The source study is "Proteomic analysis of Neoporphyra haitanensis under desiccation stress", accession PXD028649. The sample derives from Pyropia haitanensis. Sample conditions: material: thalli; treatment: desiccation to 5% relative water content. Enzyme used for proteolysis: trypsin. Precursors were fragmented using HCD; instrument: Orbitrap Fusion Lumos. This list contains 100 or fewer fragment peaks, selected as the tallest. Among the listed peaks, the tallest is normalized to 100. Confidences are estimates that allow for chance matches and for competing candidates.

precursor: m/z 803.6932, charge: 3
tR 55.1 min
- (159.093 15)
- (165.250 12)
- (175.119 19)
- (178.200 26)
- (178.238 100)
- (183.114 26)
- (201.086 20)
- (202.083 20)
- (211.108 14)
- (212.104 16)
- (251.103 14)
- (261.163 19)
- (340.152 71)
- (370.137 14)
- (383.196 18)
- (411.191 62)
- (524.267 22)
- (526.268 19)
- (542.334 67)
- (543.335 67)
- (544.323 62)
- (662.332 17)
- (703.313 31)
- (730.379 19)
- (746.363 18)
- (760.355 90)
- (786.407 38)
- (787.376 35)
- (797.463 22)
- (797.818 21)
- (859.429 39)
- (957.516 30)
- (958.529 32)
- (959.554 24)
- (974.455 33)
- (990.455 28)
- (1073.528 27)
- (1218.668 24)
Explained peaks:
- y_6, 703.313
- y_7, 760.355
- y_8, 859.429
- y_9, 974.455
- y_10, 1073.528
- b_2, 211.108
- b_3, 340.152
- b_4, 411.191
- b_5, 524.267
- a_2, 183.114
- a_4, 383.196
Top hit: [Gln->pyro-Glu]-QVEAIDYEEEFVDVGPDSQEK (90%)
Molecular formula: C105H153N23O42
Monoisotopic mass: 2408.0543 Da
Bonds covered: 9 of 20
Source protein: Uncharacterized protein (I4F81_010066, A0ACC3CC76)
Position in protein: 78-98
Precursor neutral mass: 2408.058 Da